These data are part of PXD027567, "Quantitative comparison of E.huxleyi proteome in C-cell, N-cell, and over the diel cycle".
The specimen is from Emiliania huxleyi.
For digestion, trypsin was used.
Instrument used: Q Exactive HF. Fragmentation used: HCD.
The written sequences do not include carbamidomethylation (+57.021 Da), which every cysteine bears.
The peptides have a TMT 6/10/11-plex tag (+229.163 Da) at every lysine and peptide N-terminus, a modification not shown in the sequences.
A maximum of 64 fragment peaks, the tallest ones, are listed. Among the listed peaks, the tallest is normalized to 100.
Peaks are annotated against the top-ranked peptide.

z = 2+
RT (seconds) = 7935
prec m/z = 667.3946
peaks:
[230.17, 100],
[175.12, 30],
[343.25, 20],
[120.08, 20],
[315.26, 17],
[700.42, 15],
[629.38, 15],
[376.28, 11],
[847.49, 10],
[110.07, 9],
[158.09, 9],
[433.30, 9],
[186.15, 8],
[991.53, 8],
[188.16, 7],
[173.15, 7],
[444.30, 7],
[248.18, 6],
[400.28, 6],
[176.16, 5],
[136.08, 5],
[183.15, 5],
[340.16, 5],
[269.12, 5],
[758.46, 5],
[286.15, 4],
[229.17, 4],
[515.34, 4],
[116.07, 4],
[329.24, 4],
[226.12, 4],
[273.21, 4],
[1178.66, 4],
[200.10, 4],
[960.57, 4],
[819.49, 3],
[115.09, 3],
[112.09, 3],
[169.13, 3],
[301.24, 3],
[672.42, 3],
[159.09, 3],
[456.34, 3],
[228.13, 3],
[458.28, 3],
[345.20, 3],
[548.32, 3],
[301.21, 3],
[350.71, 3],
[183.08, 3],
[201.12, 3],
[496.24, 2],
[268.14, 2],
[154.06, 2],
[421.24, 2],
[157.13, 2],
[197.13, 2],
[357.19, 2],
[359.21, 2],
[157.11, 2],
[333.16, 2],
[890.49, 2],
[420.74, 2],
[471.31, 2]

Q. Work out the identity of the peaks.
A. y1 175.12 | y8 890.49 | y9 991.53 | b1 343.25 | b2 444.30 | b3 515.34 | b4 629.38 | b5 700.42 | b6 847.49 | b7 960.57 | y1-H2O 157.11 | y1-NH3 158.09 | y2-NH3 286.15 | y3-NH3 357.19 | a1 315.26 | a5 672.42 | a6 819.49 | internal NAF 333.16 | R-NH3 immonium 112.09 | F immonium 120.08 | cleaved tag 230.17

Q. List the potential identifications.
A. LTANAFLAQR 0.99

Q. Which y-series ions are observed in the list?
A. y1, y8 and y9.

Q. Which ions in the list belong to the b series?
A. b1, b2, b3, b4, b5, b6 and b7.

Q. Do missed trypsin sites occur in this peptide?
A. No missed cleavages.

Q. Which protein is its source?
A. UDP-glucose 6-dehydrogenase (EMIHUDRAFT_423315, R1FKY6), residues 229 to 238 (not unique: other genes encoding it, 1).